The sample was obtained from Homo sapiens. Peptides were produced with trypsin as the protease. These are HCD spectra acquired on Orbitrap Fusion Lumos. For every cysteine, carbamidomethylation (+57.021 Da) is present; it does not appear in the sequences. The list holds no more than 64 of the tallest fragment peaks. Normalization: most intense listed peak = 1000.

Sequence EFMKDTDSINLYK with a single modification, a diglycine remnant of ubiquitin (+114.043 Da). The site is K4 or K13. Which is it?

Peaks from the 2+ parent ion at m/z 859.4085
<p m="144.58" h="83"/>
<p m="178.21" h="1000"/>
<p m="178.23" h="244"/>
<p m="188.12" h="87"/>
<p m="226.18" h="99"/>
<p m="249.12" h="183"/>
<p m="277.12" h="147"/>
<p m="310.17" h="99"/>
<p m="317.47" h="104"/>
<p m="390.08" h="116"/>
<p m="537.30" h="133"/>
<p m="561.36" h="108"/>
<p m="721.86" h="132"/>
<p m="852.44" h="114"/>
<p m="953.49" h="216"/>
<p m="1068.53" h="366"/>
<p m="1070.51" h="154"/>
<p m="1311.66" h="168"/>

The signal assigned to y7 at 852.44, y8 at 953.49 and y9 at 1068.53 is compatible with K4 and not with K13. So it is K4: EFMK(gg)DTDSINLYK.

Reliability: very high
Fragment matches:
310.17 y2
537.30 y4
852.44 y7
953.49 y8
1068.53 y9
277.12 b2
249.12 a2